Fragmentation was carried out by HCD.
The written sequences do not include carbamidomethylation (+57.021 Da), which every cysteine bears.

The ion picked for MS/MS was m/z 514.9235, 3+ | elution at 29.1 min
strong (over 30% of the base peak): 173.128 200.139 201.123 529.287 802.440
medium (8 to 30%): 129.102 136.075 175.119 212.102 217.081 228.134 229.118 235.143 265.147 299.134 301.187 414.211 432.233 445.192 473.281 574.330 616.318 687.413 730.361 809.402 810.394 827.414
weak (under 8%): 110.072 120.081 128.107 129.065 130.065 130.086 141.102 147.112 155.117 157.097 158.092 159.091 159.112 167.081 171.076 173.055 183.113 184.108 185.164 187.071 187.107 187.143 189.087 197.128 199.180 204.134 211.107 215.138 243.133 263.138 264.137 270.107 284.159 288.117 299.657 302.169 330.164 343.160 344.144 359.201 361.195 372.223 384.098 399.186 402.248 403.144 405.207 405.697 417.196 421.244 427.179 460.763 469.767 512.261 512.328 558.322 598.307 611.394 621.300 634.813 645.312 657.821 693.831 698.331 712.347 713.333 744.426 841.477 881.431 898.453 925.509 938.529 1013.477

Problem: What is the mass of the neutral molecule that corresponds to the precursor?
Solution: Using (m/z − 1.00728) × 3, the mass is 1541.749 Da.

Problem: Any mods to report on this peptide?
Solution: No, nothing to report.

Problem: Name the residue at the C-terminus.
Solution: Arginine, R.

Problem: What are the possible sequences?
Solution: TVTDLDAPNSPAWR
Confidence in the match: confident, 99%

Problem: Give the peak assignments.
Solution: y1 +R 175.119, y2 +W 361.195, y3 +A 432.233, y4 +P 529.287, y4^2+ 265.147, y5 +S 616.318, y6 +N 730.361, y7 +P 827.414, y7^2+ 414.211, y8 +A 898.453, y9 +D 1013.477, y11^2+ +DL 621.300, b2 +TV 201.123, b3 +T 302.169, b4 +D 417.196, b6 +LD 645.312, y1-NH3 158.092, y5-H2O 598.307, y5-H2O^2+ 299.657, y6-H2O 712.347, y6-NH3 713.333, y7-H2O 809.402, y7-NH3 810.394, y7-H2O^2+ 405.207, y7-NH3^2+ 405.697, y8-NH3 881.431, b2-H2O 183.113, b3-H2O 284.159, b4-H2O 399.186, b7-H2O 698.331, a2 173.128, internal-PN-CO 184.108, internal-DA 187.071, internal-TD-CO 189.087, internal-PN 212.102, internal-TD 217.081, internal-DL 229.118, internal-PNS 299.134, internal-TDL 330.164, internal-DLD 344.144, internal-TDLD 445.192, immonium W 159.091

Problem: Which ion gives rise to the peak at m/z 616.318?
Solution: Peak at m/z 616.318, assigned y5: the last 5 residues (SPAWR), charge 1+.

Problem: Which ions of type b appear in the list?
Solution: b2, b3, b4 and b6.

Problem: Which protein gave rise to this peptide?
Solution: Cadherin-3 (CDH3, P22223), residues 350 to 363.

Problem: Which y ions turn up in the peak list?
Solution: y1, y2, y3, y4, y5, y6, y7, y8, y9 and y11.